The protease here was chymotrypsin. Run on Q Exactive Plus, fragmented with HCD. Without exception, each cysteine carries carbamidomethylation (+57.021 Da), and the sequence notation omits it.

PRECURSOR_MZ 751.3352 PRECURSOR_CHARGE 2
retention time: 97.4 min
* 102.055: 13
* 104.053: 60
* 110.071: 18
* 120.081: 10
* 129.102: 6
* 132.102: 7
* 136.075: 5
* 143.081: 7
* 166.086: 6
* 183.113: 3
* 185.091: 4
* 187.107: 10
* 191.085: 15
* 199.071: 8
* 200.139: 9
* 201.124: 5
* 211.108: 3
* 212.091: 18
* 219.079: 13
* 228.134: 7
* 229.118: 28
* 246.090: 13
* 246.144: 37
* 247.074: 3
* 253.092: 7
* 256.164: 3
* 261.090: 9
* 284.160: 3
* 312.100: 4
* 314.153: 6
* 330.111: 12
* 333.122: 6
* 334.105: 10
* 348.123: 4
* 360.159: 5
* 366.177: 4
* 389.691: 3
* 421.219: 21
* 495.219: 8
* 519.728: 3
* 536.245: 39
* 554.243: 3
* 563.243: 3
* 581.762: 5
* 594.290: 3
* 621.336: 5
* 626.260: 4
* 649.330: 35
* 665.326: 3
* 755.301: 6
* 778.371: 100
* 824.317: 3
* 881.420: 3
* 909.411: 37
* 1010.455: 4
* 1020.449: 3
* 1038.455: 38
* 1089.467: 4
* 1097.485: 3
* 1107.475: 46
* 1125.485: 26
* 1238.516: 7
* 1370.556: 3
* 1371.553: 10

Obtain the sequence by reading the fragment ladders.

The precursor appears at m/z 751.3352 with charge 2+; its neutral mass is 1500.656 Da.

b ladder as read from the N-terminus, with a proton (1.007) as the base:
b2 185.091: +184.084 = a gap, perhaps P + S
b3 284.160: +99.069 = V
b4 421.219: +137.059 = H
b5 536.245: +115.026 = D
b6 649.330: +113.085 = L/I
b7 778.371: +129.041 = E
b8 909.411: +131.040 = M
b9 1038.455: +129.044 = E
b10 1125.485: +87.030 = S
b12 1370.556: +245.071 = a gap, perhaps M + N
Gap between the last b ion and the whole peptide (MH+, less water): 113.10 = L/I

Partial sequence: [gap 184.084]VHDLEMES[gap 245.071]L. L is written for L/I.

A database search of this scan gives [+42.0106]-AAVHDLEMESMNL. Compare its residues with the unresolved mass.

[+42.0106]-AA accounts for the 184.084 gap (calc. 184.085).
MN accounts for the 245.071 gap (calc. 245.083).
Its calculated mass is 1500.659 Da, and the precursor gives 1500.656.

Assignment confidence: secure, 99%
Assigned peaks: 102.06 [E immonium], 104.05 [M immonium], 110.07 [H immonium], 132.10 [y1+], 185.09 [b2+], 191.09 [int. SM-CO], 219.08 [int. SM], 228.13 [y2-H2O+], 229.12 [y2-NH3+], 246.09 [int. MN], 246.14 [y2+], 253.09 [int. HD], 256.16 [a3+], 261.09 [int. EM], 284.16 [b3+], 330.11 [int. MES-H2O], 333.12 [int. SMN], 348.12 [int. MES], 360.16 [y3-NH3+], 366.18 [int. HDL], 389.69 [b7++], 421.22 [b4+], 495.22 [int. HDLE], 519.73 [b9++], 536.25 [b5+], 554.24 [b10-H2O++], 563.24 [b10++], 621.34 [a6+], 649.33 [b6+], 778.37 [b7+], 881.42 [a8+], 909.41 [b8+], 1010.46 [a9+], 1020.45 [b9-H2O+], 1038.46 [b9+], 1097.49 [a10+], 1107.48 [b10-H2O+], 1125.49 [b10+], 1238.52 [b11-H2O+], 1370.56 [b12+]